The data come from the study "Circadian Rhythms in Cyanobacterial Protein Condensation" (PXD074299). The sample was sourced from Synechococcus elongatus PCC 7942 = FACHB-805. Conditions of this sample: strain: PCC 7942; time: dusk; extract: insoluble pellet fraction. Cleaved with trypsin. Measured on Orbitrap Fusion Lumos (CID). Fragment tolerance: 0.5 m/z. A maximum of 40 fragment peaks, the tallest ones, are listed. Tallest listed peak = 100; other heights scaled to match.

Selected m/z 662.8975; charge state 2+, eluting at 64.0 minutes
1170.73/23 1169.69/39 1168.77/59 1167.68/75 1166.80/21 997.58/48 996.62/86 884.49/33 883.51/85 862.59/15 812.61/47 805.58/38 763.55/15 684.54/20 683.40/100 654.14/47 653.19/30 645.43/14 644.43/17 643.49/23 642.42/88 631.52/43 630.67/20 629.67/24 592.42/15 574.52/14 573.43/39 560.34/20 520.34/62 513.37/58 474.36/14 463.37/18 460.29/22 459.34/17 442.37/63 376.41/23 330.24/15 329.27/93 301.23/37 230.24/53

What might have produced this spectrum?
[TMT6plex]-VIAEYGSK[TMT6plex]
Probability: 0.99
Alternatives: none found

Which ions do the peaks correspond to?
y1: 376.41
y2: 463.37
y3: 520.34
y4: 683.40
y5: 812.61
y6: 883.51
y7: 996.62
b1: 329.27
b2: 442.37
b3: 513.37
b4: 642.42
b5: 805.58
b6: 862.59
a1: 301.23
precursor-H2O 2+: 654.14
b4 13C: 643.49
y4 13C: 684.54
y6 13C: 884.49
y7 13C: 997.58

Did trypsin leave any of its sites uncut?
The peptide contains none.